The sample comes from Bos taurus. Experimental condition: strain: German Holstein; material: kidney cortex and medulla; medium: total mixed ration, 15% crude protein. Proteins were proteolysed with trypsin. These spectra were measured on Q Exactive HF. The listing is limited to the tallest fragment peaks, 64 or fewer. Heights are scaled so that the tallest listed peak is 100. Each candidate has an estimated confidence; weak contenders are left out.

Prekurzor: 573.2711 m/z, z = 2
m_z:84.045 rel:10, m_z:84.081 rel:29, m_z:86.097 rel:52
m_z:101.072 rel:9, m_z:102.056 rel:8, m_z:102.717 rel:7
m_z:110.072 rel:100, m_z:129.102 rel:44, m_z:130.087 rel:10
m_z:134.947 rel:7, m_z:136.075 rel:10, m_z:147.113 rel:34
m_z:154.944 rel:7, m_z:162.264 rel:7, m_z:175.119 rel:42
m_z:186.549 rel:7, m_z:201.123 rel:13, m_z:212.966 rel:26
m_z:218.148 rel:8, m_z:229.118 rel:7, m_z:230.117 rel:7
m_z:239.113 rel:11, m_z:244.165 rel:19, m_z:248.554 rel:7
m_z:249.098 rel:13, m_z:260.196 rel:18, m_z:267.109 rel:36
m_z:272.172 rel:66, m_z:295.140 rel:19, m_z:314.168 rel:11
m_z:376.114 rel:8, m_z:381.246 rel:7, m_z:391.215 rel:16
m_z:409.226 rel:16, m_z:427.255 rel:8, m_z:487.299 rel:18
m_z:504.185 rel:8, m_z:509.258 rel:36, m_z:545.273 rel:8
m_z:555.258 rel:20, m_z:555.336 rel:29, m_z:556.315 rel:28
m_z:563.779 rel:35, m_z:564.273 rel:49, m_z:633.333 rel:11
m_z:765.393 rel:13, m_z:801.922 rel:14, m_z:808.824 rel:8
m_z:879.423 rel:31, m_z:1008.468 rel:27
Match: HENYDQALR, 99%
Explained intensity: 42%
Bond coverage: 5 of 8
Source protein: Pre-mRNA-splicing factor SYF1 (XAB2, A4FUD8)
Position in protein: 446-454
Species: Bos taurus
Neutral mass: 1144.528 Da
Annotation: 84.045 E-H2O immonium, 86.097 L/I immonium, 101.072 Q immonium, 102.056 E immonium, 110.072 H immonium, 136.075 Y immonium, 175.119 y1, 239.113 a2, 249.098 b2-H2O, 267.109 b2, 487.299 y4, 564.273 prec-H2O^2+, 765.393 y6, 879.423 y7, 1008.468 y8